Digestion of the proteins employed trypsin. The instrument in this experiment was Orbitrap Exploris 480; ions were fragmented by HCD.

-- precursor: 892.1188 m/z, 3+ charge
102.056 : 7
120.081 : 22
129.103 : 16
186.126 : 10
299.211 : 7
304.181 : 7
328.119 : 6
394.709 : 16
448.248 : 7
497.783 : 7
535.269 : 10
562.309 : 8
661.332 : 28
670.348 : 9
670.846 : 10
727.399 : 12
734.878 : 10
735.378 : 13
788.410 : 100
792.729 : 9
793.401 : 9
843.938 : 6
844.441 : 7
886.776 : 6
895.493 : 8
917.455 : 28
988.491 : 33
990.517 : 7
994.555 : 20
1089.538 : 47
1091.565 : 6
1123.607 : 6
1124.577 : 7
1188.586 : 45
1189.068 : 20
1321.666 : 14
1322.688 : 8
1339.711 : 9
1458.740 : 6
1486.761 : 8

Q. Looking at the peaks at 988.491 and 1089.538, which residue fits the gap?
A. The gap comes to 101.047. The residue that fits is threonine (T), residue mass 101.048.

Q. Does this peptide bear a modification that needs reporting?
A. Nope.

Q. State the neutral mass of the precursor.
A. The neutral mass is 2673.335 Da, from (m/z − 1.00728) × 3.

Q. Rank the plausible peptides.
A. {"FRPQPTPAVEESFVTAEPGVSSWR": 0.99}

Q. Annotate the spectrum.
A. E immonium at 102.056, F immonium at 120.081, b2 at 304.181, y7 2+ at 394.709, b8 2+ at 448.248, b9 2+ at 497.783, y4 at 535.269, b10 2+ at 562.309, b12-H2O 2+ at 661.332, b12 2+ at 670.348, b12 2+ isotope at 670.846, b6 at 727.399, b13-H2O 2+ at 734.878, b13-NH3 2+ at 735.378, y7 at 788.410, b14 2+ at 793.401, b15 2+ at 843.938, b15 2+ isotope at 844.441, b8 at 895.493, y8 at 917.455, y9 at 988.491, b9 at 994.555, y10 at 1089.538, b10 at 1123.607, y11 at 1188.586, b12-H2O at 1321.666, b13 at 1486.761

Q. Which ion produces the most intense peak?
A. You are looking at y7 at m/z 788.410, which corresponds to the last 7 residues (PGVSSWR), charge 1+.

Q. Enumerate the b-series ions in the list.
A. b2, b6, b8, b9, b10, b12, b13, b14 and b15.

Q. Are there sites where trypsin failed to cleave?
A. No missed sites.

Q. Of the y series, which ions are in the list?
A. y4, y7, y8, y9, y10 and y11.